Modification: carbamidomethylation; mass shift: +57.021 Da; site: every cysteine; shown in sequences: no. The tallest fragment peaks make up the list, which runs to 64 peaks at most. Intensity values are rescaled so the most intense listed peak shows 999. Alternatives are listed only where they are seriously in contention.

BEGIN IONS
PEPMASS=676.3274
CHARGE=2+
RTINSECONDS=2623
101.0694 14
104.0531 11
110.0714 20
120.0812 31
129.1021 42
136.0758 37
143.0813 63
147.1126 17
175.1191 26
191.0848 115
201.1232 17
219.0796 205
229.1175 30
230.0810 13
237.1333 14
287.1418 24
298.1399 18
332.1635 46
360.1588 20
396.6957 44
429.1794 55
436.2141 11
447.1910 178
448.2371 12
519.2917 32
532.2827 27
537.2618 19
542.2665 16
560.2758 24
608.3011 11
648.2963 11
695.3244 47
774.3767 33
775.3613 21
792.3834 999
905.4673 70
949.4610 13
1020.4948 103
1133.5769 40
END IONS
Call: SMLDIPSATSSSR - 99%
PTMs: none; Chemical formula: C54H94N16O22S; Theoretical neutral mass: 1350.6449 Da; Mass error: -3.5 ppm; Explained intensity: 86%; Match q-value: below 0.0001; Protein: UspA domain-containing protein (SMACR_03442, A0A8S8ZM92); Taxon: Sordaria macrospora; Measured neutral mass: 1350.640 Da
Peak assignments: y8 at 792.3834 | b2 at 219.0796 | b4 at 447.1910 | a2 at 191.0848 | y10 at 1020.4948 | y9 at 905.4673 | b4-18 at 429.1794 | y7 at 695.3244 | b3 at 332.1635 | y8^2 at 396.6957 | y11 at 1133.5769 | y8-18 at 774.3767 | int LD at 229.1175 | a5 at 532.2827 | y1 at 175.1191 | b5 at 560.2758 | y8-17 at 775.3613 | int MLD at 360.1588 | y5 at 537.2618 | int LD-28 at 201.1232 | b5-18 at 542.2665 | imm(M) at 104.0531 | y6 at 608.3011 | y4 at 436.2141

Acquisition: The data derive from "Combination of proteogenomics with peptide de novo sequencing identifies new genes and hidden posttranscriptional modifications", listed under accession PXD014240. The material is from Sordaria macrospora. Recorded for this sample: strain: R19027 (wild type); genotype: wild type; genome: PRJNA391581; material: mycelium; time: 7 days; medium: BMM liquid medium; method: trypsin digestion, pH 8. Protease for the digest: trypsin.